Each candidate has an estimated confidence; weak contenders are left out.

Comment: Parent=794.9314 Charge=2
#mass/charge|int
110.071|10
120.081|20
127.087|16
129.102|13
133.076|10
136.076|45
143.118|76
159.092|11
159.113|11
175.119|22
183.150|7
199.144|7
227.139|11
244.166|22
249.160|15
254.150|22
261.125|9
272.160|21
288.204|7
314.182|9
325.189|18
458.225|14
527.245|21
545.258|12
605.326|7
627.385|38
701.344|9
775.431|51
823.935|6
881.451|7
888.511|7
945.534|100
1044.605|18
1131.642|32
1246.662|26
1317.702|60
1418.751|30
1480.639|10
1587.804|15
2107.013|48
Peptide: (+57.02)-ITADSVGLGLTSELR - 85%
PTMs: carbamidomethylation on the N-terminus
Chemical formula: C67H117N19O25
Precursor mass error: +0.9 ppm
Share of listed intensity explained: 64%
Observed mass: 1587.848 Da
Residues the ladder does not order: G9-L10, T11-E13
Annotated peaks: 175.119 is y1 | 288.204 is y2 | 605.326 is y5 | 775.431 is y7 | 888.511 is y8 | 945.534 is y9 | 1044.605 is y10 | 1131.642 is y11 | 1246.662 is y12 | 1317.702 is y13 | 1418.751 is y14 | 272.160 is b2 | 458.225 is b4 | 545.258 is b5 | 701.344 is b7 | 254.150 is b2-H2O | 325.189 is b3-H2O | 527.245 is b5-H2O | 143.118 is a1 | 244.166 is a2

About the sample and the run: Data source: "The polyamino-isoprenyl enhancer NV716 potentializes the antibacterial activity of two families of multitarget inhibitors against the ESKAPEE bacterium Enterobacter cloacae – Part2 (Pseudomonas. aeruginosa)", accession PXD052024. The material is from Pseudomonas aeruginosa BWHPSA046. The sample: strain: PAO1; material: total cell lysate; extract: streptavidin enrichment of desthiobiotin-clicked proteins. The proteins had been digested by trypsin. Analysis was carried out on Q Exactive Plus. Peaks come from MaxQuant's processed lists, in which most multiply charged fragments are given as 1+.